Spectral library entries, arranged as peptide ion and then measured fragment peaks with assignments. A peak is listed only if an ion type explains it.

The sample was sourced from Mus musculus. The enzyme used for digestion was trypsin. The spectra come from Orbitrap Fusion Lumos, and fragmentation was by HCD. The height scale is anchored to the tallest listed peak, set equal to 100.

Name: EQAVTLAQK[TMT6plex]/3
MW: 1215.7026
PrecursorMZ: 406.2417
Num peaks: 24
143.12 11 int AV-CO
171.11 5 int AV
183.11 6 int VT-H2O
187.14 12 int TL-CO
200.10 7 int QA
201.12 8 int VT
215.14 6 int TL
230.17 40 whole tag
240.10 52 b2-H2O
241.08 4 b2-NH3
244.16 8 y2-NH3++
254.15 18 int AVT-H2O
258.11 18 b2
272.16 9 int AVT
299.17 3 int QAV
311.13 44 b3-H2O
329.15 13 b3
376.28 100 y1
486.32 5 y2-H2O
487.31 40 y2-NH3
504.33 41 y2
511.25 7 b5-H2O
558.34 6 y3-NH3
575.37 19 y3
P(correct): 0.99

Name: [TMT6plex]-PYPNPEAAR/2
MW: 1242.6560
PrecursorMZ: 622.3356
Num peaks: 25
158.09 10 y1-NH3
175.12 44 y1
212.10 11 int PN
227.10 13 int PE
229.13 8 y2-NH3
230.17 91 whole tag
298.14 13 int PEA
300.17 7 y3-NH3
317.19 35 y3
369.18 9 int PEAA
462.29 39 a2
490.29 66 b2
509.24 7 int PNPEA
526.26 18 y5-NH3
543.29 23 y5
640.30 12 y6-NH3
673.39 12 a4
701.38 100 b4
737.36 15 y7-NH3
754.38 77 y7
899.48 12 a6
917.45 27 y8
927.48 34 b6
970.52 8 a7
998.51 19 b7
P(correct): 0.99

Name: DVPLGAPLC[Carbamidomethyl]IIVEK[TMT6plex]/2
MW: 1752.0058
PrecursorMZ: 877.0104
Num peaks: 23
183.15 42 int PL-CO
187.11 11 a2
211.14 27 int PL
230.17 27 whole tag
246.13 8 int LC[Carbamidomethyl]-CO
268.17 52 int PLG
274.12 10 int LC[Carbamidomethyl]
312.16 6 b3
339.20 26 int PLGA
371.17 40 int PLC[Carbamidomethyl]
376.28 45 y1
387.21 7 int LC[Carbamidomethyl]I
484.26 27 int PLC[Carbamidomethyl]I
505.32 43 y2
597.34 13 int PLC[Carbamidomethyl]II
604.39 67 y3
717.47 67 y4
830.55 32 y5
990.58 42 y6
1103.67 13 y7
1200.72 100 y8
1271.76 7 y9
1328.78 17 y10
P(correct): 0.99